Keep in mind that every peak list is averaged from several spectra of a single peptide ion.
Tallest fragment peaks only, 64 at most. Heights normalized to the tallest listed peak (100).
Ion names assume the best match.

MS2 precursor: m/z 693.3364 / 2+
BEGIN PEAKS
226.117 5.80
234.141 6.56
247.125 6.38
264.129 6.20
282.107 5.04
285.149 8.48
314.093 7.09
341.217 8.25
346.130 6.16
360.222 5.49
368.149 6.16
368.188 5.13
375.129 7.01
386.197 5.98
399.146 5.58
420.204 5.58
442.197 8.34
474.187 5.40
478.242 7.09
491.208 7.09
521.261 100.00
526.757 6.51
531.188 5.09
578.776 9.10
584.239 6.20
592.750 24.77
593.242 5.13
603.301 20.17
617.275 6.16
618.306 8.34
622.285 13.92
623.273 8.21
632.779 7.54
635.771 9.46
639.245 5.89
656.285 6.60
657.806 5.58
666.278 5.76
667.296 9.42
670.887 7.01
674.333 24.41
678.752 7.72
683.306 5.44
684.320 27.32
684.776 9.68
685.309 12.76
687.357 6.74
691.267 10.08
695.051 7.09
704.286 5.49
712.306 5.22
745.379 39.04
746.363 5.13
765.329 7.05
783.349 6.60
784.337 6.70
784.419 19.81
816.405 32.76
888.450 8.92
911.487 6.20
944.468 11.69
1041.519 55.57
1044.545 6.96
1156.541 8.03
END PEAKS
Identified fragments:
360.222	y4
603.301	y7
674.333	y8
745.379	y9
816.405	y10
944.468	y12
1041.519	y13
521.261	y13++
1156.541	y14
578.776	y14++
622.285	y15++
657.806	y16++
712.306	b9
783.349	b10
623.273	b8-H2O
765.329	b10-H2O
684.320	precursor-H2O++
226.117	internal PGA
285.149	internal AAAA
368.188	internal PGAAA
Candidate sequences:
* AASDPGAAAAGDAAAAK [confident, 99%]
Molecular formula: C56H92N18O23; Intensity explained: 54%; Bond coverage: 10 of 16; Order not fixed by the main ion series: G6-A7, G11-A13, A14-K17

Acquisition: Organism(s): Zea mays. Fragmentation was carried out by CID.